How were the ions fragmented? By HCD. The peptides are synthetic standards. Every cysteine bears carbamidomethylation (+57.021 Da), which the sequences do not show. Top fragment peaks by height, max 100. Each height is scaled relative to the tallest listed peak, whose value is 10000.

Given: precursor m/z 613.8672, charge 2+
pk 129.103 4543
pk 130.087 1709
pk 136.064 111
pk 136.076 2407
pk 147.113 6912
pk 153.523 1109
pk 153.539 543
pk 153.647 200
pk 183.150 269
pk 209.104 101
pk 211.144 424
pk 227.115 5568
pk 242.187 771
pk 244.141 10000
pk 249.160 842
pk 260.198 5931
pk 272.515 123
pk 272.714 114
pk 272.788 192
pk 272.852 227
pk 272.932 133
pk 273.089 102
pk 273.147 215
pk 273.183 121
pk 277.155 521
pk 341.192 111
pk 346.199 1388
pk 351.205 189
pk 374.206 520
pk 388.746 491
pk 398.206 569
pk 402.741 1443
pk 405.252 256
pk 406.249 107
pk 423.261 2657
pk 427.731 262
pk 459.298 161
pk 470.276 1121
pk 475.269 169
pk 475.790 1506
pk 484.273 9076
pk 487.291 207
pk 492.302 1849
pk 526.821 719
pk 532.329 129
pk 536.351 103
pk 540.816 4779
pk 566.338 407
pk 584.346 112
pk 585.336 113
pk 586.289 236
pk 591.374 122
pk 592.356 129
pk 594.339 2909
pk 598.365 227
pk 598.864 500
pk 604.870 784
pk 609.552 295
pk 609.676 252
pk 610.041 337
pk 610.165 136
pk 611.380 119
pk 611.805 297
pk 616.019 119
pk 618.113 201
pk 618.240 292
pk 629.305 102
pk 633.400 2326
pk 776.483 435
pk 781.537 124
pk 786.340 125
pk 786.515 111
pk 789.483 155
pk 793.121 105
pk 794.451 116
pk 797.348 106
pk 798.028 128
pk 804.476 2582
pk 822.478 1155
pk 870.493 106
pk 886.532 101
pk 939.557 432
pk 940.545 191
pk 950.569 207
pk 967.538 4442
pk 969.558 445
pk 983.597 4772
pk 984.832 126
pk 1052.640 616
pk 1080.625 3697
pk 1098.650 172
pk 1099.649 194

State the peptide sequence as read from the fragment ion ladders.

Given a precursor m/z of 613.8672 and a charge of 2+, the neutral mass equals 1225.720 Da.

Reading the y ions from the C-terminus, with water plus a proton (19.018) as the start:
y1 147.113: +128.095 = K
y2 260.198: +113.085 = L/I
y3 423.261: +163.063 = Y
y4 536.351: +113.090 = L/I
y5 633.400: +97.049 = P
y(n) 789.483: +156.083 = tentatively R, or G + V, order unknown
y(n) 983.597: +194.114 = maybe P + P
Last y -> MH+ (whole peptide): 243.13 = tentatively D + K, or R + S, order unknown

b ions read from the N-terminal end; the starting point is a proton (1.007):
b2 244.141: +243.134 = tentatively D + K, or R + S, order unknown
b3 341.192: +97.051 = P
b(n) 594.339: +253.147 = tentatively P + R, order unknown
b(n) 804.476: +210.137 = tentatively L/I + P, order unknown
b(n) 967.538: +163.062 = Y
b(n) 1080.625: +113.087 = L/I
Interval from the last b ion to the full peptide (MH+ less H2O): 128.09 = K

From b 341.192, y 789.483 and the neutral mass: 97.06 = P

These steps get as far as [gap 243.134]PP[gap 156.083]PLYLK, leaving the gaps open. L = Leu or Ile.

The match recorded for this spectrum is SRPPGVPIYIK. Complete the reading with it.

- SR: calculated 243.133, observed 243.134
- GV: calculated 156.090, observed 156.083
Peptide mass: 1225.718 Da (calculated).

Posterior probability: 0.99
Fragment assignments: [(244.14, "b_2"), (484.27, "b_9++"), (147.11, "y_1"), (260.20, "y_2"), (227.12, "b_2-NH3"), (540.82, "b_10++"), (983.60, "y_9"), (129.10, "y_1-H2O"), (967.54, "b_9"), (1080.63, "b_10"), (594.34, "b_6"), (423.26, "y_3"), (804.48, "b_8"), (136.08, "imm Y"), (633.40, "y_5"), (492.30, "y_9++"), (130.09, "y_1-NH3"), (402.74, "b_8++"), (346.20, "b_7++"), (249.16, "int. IY-CO"), (242.19, "y_2-H2O"), (277.16, "int. IY"), (374.21, "int. PIY"), (776.48, "a_8"), (211.14, "int. PI"), (566.34, "a_6"), (183.15, "int. PI-CO"), (405.25, "y_3-H2O"), (487.29, "int. PIYI"), (351.21, "int. PPGV"), (475.27, "b_9-H2O++"), (789.48, "y_7"), (341.19, "b_3"), (536.35, "y_4")]